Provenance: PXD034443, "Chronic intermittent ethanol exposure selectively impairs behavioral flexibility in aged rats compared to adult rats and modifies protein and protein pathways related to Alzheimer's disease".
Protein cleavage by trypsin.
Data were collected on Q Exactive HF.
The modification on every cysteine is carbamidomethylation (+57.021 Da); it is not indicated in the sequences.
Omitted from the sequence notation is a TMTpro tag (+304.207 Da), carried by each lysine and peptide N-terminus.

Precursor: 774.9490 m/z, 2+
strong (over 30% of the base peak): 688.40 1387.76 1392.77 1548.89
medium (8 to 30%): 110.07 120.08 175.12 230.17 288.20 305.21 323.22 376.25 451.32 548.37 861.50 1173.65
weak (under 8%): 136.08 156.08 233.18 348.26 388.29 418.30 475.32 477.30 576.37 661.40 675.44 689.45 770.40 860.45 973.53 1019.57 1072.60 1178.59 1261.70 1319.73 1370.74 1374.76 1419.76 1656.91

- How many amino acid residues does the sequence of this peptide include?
  Peptide length = 12 residues.

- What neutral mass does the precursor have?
  M = (m/z − 1.00728) × 2 = 1547.883 Da.

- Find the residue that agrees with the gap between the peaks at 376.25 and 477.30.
  That is a gap of 101.05, so it matches threonine (T) (residue mass 101.05).

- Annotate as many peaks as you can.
  175.12 [y1 +R] | 288.20 [y2 +I] | 688.40 [y6] | 860.45 [y8 +GD] | 973.53 [y9 +L] | 1072.60 [y10 +V] | 1173.65 [y11 +T] | 376.25 [b1 +A] | 477.30 [b2 +T] | 576.37 [b3 +V] | 689.45 [b4 +L] | 861.50 [b6 +GD] | 1019.57 [b8 +GT] | 1261.70 [b10 +LE] | 348.26 [a1] | 548.37 [a3] | 1548.89 [prec] | 305.21 [intact tag]

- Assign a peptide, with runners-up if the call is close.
  - ATVLGDGTLEIR 0.99

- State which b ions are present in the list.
  b1, b2, b3, b4, b6, b8 and b10.

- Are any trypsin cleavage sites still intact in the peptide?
  No.

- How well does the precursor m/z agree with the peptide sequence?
  That is an error of -0.6 ppm, since the calculated m/z is 774.9495.

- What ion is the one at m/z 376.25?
  Ion: b1. m/z: 376.25. Corresponds to the first residue (A), charge 1+.